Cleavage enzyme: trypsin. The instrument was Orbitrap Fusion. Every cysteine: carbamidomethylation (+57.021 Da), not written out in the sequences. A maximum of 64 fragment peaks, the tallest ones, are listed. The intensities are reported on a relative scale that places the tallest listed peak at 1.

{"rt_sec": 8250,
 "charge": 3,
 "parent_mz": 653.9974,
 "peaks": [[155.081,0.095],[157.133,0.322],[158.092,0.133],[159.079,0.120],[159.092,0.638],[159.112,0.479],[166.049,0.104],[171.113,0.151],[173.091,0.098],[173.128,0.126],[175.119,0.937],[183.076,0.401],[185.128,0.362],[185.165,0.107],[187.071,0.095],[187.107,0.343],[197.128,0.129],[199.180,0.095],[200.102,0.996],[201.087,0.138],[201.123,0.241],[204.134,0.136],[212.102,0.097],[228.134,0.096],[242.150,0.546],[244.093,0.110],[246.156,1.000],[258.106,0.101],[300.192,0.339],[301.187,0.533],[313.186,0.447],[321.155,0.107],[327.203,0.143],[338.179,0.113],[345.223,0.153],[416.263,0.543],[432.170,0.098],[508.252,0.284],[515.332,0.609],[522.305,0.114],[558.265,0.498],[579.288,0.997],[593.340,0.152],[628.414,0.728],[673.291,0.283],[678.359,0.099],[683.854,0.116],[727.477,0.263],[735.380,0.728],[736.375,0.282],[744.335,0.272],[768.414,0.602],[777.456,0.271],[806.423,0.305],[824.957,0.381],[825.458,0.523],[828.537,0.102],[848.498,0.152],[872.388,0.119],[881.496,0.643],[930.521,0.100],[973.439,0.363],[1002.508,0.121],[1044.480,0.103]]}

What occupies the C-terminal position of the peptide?
The residue is arginine (R).

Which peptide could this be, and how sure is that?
{"SVLALFEGVATGAADGYYR": 0.99}

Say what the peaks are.
175.12 -> y(1); 338.18 -> y(2); 558.27 -> y(4); 673.29 -> y(5); 744.34 -> y(6); 872.39 -> y(8); 973.44 -> y(9); 1044.48 -> y(10); 187.11 -> b(2); 300.19 -> b(3); 158.09 -> y(1)-NH3; 321.16 -> y(2)-NH3; 159.11 -> a(2); 200.10 -> int GAA; 228.13 -> int GVA; 244.09 -> int ADG; 258.11 -> int AAD

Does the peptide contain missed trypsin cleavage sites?
It has none.

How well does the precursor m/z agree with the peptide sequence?
The expected m/z is 653.9985, making the error -1.7 ppm.

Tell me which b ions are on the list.
b2 and b3.